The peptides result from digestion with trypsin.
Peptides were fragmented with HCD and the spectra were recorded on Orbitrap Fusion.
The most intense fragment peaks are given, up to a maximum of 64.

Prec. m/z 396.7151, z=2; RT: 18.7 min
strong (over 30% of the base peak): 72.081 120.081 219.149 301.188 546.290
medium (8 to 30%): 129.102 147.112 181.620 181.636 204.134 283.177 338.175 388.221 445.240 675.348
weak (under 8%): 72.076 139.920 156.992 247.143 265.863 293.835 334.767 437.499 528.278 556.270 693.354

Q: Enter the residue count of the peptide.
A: Residue count: 8.

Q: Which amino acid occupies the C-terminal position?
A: Lysine, i.e. K.

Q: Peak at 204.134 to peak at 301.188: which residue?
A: Subtraction gives 97.054, which matches the residue mass of proline (P) (97.053).

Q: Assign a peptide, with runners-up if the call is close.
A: VFTGSPGK
Confidence in the match: high, 99%

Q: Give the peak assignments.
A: Imm-V at 72.081, Imm-F at 120.081, y1-H2O at 129.102, y1 at 147.112, y2 at 204.134, a2 at 219.149, b2 at 247.143, y3-H2O at 283.177, y3 at 301.188, y7-H2O++ at 338.175, y4 at 388.221, y5 at 445.240, y6-H2O at 528.278, y6 at 546.290, y7-H2O at 675.348, y7 at 693.354

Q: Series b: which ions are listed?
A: b2.